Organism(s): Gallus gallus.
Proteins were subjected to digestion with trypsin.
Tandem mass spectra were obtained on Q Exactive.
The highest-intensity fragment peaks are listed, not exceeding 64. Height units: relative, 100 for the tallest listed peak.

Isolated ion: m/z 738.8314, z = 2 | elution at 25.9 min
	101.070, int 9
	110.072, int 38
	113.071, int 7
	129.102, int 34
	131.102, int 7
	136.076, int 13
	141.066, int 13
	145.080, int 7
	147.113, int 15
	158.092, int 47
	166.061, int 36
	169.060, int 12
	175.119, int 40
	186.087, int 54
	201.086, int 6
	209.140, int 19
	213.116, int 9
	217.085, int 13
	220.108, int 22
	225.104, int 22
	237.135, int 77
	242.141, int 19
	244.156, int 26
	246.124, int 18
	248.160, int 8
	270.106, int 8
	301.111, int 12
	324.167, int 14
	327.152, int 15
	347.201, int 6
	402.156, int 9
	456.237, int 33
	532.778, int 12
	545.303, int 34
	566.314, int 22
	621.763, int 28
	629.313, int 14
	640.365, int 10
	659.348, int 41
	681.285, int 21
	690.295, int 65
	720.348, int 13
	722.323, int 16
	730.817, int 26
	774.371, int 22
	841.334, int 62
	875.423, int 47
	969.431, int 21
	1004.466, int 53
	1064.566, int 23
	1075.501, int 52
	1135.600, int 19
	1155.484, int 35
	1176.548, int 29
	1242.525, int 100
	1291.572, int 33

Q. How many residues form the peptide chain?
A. Residue count: 14.

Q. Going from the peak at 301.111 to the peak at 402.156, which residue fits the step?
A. They sit 101.045 apart, and that matches threonine (T) (residue mass 101.048).

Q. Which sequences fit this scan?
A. NADTAETDNPTTAR, probability 99%

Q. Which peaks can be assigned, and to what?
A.
186.087: b_2
1004.466: y_9
1075.501: y_10
158.092: a_2
875.423: y_8
659.348: y_6
175.119: y_1
545.303: y_5
1291.572: y_12
1176.548: y_11
774.371: y_7
169.060: b_2-NH3
301.111: b_3
402.156: b_4
347.201: y_3

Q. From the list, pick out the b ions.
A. b2, b3 and b4.

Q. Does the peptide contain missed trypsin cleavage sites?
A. No site was missed.

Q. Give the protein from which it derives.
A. UDP-N-acetylglucosamine pyrophosphorylase 1 like 1 (UAP1L1, A0A8V1AFW1), residues 407 to 420.